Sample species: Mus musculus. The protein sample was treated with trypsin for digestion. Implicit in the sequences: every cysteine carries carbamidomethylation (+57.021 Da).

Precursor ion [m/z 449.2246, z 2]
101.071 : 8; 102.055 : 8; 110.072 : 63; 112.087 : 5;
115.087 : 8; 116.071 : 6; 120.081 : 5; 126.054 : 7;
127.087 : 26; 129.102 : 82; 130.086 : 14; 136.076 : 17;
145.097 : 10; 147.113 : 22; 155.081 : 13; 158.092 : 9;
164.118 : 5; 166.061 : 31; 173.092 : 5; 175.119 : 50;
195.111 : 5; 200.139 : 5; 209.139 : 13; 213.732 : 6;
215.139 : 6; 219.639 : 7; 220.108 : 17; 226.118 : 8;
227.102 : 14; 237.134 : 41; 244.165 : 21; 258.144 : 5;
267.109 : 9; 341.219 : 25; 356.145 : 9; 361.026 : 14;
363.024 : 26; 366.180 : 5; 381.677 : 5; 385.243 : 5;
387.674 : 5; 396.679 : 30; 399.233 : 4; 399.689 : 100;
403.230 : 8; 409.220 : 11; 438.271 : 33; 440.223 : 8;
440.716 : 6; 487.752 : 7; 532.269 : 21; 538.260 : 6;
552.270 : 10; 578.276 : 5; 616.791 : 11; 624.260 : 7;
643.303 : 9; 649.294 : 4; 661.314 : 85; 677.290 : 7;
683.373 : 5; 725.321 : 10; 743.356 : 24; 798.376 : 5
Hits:
1. VHEEIDR	high
2. VHEELDR	very low
Leucine and isoleucine cannot be told apart here.
PTMs: none
Elemental formula: C37H60N12O14
Share of listed intensity explained: 41%
Bond coverage: 5 of 6
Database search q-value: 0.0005
Precursor neutral mass: 896.435 Da
Residues whose order the peaks leave open: I5-D6
Peak assignments, taking the likeliest candidate: Imm-E 102.055 | Imm-H 110.072 | Imm-R-NH3 112.087 | y1-NH3+ 158.092 | y1+ 175.119 | a2+ 209.139 | b2+ 237.134 | b3+ 366.180 | y6++ 399.689 | y3+ 403.230 | precursor-H2O++ 440.223 | precursor-NH3++ 440.716 | y4+ 532.269 | y5-H2O+ 643.303 | y5+ 661.314 | y6+ 798.376